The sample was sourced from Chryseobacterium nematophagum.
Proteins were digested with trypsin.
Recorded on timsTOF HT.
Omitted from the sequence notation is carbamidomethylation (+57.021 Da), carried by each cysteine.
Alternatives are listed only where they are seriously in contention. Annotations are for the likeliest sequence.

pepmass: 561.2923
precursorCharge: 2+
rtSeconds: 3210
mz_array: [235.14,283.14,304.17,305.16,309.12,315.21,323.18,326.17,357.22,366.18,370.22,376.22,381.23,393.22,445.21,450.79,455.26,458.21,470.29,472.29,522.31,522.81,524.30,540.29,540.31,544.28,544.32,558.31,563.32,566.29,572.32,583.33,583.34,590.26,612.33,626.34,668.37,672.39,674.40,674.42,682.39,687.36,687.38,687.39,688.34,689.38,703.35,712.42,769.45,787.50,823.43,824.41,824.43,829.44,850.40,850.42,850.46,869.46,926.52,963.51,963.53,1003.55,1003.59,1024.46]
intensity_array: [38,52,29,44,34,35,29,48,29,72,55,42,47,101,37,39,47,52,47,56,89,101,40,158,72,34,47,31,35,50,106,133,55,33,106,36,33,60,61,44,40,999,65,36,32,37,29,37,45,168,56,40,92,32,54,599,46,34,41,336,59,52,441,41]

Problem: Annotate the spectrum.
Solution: 304.17: y2-H2O, 305.16: y2-NH3, 366.18: int(FFA), 393.22: y3, 540.29: y4, 687.36: y5, 850.42: y6, 963.51: y7

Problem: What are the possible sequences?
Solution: SALYFFAFR (99%)

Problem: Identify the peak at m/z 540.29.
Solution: At m/z 540.29: y4, corresponding to the last 4 residues (FAFR), charge 1+.

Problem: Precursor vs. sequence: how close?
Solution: Calculation gives m/z 561.2926, hence an error of -0.5 ppm.

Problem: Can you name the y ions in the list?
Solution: y3, y4, y5, y6 and y7.